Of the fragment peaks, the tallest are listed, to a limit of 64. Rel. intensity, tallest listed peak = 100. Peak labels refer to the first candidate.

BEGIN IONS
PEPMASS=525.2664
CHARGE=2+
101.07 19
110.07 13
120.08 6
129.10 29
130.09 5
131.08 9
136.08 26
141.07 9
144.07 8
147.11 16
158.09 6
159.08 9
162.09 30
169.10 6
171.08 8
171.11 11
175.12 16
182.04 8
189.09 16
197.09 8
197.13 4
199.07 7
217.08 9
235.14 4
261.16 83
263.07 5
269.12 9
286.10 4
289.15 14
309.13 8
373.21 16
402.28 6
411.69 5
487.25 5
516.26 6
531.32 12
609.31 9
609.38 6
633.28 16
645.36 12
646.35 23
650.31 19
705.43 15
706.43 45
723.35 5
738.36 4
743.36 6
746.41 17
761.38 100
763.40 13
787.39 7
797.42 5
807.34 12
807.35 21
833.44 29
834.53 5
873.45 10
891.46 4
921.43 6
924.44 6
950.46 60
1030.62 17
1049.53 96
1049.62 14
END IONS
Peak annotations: 147.11 (y1) | 402.28 (y3) | 531.32 (y4) | 646.35 (y5) | 761.38 (y6) | 924.44 (y7) | 289.15 (b2) | 129.10 (y1-H2O) | 130.09 (y1-NH3) | 743.36 (y6-H2O) | 261.16 (a2) | 516.26 (prec-H2O++) | 1049.53 (prec) | 136.08 (Imm-Y)
Peptide: [Delta:H(2)C(2)]-VYDDEVRK
Probability: 45%
Also possible: none in contention
Measured neutral mass: 1048.518 Da
Looks chimeric with: GTQIYNPEK (2+), giving 159.08 (b2) | 373.21 (y3) | 487.25 (y4) | 650.31 (y5) | 763.40 (y6) | 891.46 (y7)

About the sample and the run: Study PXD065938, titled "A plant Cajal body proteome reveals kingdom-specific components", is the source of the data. Biological source: Nicotiana benthamiana. Recorded for this sample: material: leaf nuclear fractions and isolated Cajal bodies; extract: fluorescence-activated sorted nuclei and particles, crosslink reversed; method: label-free, Orbitrap Exploris 480, top20 HCD; pooled peak list. Digested with trypsin. Processing: isotope clusters collapsed and converted to charge 1; other peaks left as measured.